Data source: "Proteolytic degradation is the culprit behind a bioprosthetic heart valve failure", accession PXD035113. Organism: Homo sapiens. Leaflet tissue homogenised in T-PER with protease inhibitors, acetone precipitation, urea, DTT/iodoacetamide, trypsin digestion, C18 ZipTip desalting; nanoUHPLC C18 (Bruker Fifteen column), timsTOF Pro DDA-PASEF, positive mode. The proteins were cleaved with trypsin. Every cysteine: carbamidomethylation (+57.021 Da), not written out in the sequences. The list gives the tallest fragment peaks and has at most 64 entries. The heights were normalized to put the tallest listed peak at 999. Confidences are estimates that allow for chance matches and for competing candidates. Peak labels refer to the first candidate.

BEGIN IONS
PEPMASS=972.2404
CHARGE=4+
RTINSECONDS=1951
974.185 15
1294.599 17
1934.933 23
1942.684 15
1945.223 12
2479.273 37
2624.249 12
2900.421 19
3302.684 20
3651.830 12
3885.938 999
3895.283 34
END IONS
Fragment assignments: 2479.273: y23 | 3302.684: y30 | 2900.421: b25 | 1294.599: b11 | 2624.249: b23 | 3651.830: y33
Assignment: SFVHLEPMSHELPCGHTQTVQAHYILN(deam)GGTLLGLK (prob. 35%)